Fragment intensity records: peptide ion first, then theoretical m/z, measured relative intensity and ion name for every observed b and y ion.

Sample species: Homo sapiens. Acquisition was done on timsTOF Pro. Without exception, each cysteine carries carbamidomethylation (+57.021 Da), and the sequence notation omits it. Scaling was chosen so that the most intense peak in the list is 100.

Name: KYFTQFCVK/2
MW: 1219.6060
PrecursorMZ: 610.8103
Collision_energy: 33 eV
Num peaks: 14
246.181 5 y2
292.166 24 b2
406.212 44 y3
439.234 50 b3
540.282 23 b4
553.280 58 y4
668.340 53 b5
681.339 83 y5
782.387 30 y6
815.409 25 b6
929.455 100 y7
975.439 15 b7
1074.508 19 b8
1092.518 47 y8

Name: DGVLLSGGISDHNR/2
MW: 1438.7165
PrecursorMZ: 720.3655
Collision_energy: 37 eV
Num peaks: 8
385.208 100 b4
426.221 37 y3
541.248 60 y4
699.367 75 b8
798.385 67 y7
855.407 56 y8
942.439 52 y9
1055.523 80 y10

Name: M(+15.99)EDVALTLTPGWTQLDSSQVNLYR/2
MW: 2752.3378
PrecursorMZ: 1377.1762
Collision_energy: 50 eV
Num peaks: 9
451.266 82 y3
491.181 72 b4
562.218 65 b5
565.309 69 y4
675.302 48 b6
776.349 83 b7
889.434 82 b8
990.481 100 b9
1330.635 17 b12

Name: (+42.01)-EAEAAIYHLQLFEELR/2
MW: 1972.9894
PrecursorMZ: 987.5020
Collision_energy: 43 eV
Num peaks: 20
243.098 34 b2
288.203 19 y2
372.140 17 b3
417.246 43 y3
443.177 87 b4
514.214 100 b5
546.288 38 y4
627.298 44 b6
693.357 19 y5
790.362 14 b7
806.441 17 y6
927.421 5 b8
934.499 55 y7
1040.505 5 b9
1047.583 19 y8
1168.563 33 b10
1184.642 29 y9
1281.647 23 b11
1347.706 5 y10
1531.827 19 y12

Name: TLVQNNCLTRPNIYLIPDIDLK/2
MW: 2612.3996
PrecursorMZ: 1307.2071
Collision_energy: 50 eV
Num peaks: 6
260.197 58 y2
488.308 100 y4
670.352 73 b6
700.388 42 y6
830.383 27 b7
926.556 16 y8

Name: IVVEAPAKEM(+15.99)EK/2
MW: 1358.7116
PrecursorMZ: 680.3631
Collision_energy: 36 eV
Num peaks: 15
213.160 75 b2
276.155 58 y2
312.228 77 b3
423.191 88 y3
441.271 10 b4
512.308 56 b5
552.233 47 y4
680.328 43 y5
680.398 21 b7
751.365 44 y6
848.418 100 y7
919.455 71 y8
1048.498 36 y9
1084.571 10 b10
1147.566 62 y10

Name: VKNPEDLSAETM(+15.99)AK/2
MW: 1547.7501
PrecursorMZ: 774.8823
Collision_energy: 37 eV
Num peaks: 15
218.150 29 y2
228.171 26 b2
342.214 100 b3
466.233 5 y4
568.309 6 b5
595.276 29 y5
666.313 21 y6
683.336 31 b6
753.345 32 y7
796.420 23 b7
866.429 5 y8
954.489 25 b9
981.456 12 y9
1207.551 33 y11
1321.594 15 y12

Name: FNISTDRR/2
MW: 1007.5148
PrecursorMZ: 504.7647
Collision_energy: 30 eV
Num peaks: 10
262.119 100 b2
331.220 74 y2
375.203 40 b3
462.235 8 b4
547.295 24 y4
634.327 20 y5
678.309 13 b6
747.411 51 y6
834.410 13 b7
861.454 14 y7

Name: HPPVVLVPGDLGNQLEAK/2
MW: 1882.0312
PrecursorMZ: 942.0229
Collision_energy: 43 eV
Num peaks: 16
235.119 79 b2
347.193 66 y3
460.277 70 y4
530.309 92 b5
588.335 86 y5
643.393 100 b6
702.378 54 y6
742.461 91 b7
759.400 13 y7
872.484 13 y8
1011.562 59 b10
1124.646 30 b11
1141.585 43 y11
1240.653 64 y12
1536.853 58 b15
1648.927 18 y16

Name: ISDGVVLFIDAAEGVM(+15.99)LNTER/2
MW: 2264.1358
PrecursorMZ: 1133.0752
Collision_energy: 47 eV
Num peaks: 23
304.162 72 y2
373.172 52 b4
405.209 79 y3
472.240 80 b5
519.252 95 y4
571.309 100 b6
632.336 82 y5
684.393 39 b7
779.372 59 y6
831.461 12 b8
878.440 30 y7
935.461 78 y8
944.545 12 b9
1059.572 57 b10
1064.504 57 y9
1130.609 13 b11
1135.541 12 y10
1201.646 43 b12
1206.578 70 y11
1321.605 34 y12
1434.689 60 y13
1486.779 83 b15
1581.758 32 y14

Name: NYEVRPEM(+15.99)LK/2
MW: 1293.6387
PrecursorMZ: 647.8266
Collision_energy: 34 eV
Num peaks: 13
260.197 100 y2
278.114 61 b2
407.156 61 b3
407.232 53 y3
506.225 61 b4
633.328 86 y5
662.326 49 b5
759.378 67 b6
789.429 39 y6
888.421 64 b7
888.497 67 y7
1017.540 51 y8
1035.456 64 b8

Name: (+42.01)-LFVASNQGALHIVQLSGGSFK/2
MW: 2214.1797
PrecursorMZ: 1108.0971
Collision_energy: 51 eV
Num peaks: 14
303.170 62 b2
402.239 76 b3
473.276 77 b4
495.256 52 y5
582.288 77 y6
674.351 52 b6
802.409 12 b7
859.431 11 b8
922.499 62 y9
930.468 100 b9
1035.583 97 y10
1172.642 56 y11
1180.611 11 b11
1413.785 11 y14

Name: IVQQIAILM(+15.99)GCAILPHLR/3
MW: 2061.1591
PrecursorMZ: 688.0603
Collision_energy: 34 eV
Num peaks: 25
288.203 10 y2
341.218 10 b3
425.262 32 y3
469.277 24 b4
490.279 14 y8++
522.315 100 y4
582.361 18 b5
592.307 10 y10++
635.399 60 y5
648.849 14 y11++
653.398 13 b6
705.391 13 y12++
740.910 25 y13++
748.483 14 y6
766.482 26 b7
797.452 12 y14++
819.520 26 y7
861.481 12 y15++
879.566 2 b8
925.511 14 y16++
979.551 19 y8
1026.602 2 b9
1036.572 27 y9
1083.623 9 b10
1183.607 18 y10

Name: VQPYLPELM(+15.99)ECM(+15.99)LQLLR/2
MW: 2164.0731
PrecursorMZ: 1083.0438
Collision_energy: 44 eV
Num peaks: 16
228.134 23 b2
325.187 24 b3
488.250 26 b4
529.346 21 y4
601.334 100 b5
698.387 25 b6
789.465 26 y6
827.430 28 b7
940.514 5 b8
949.496 18 y7
1078.538 35 y8
1087.549 64 b9
1225.574 16 y9
1338.658 5 y10
1467.700 6 y11
1564.753 24 y12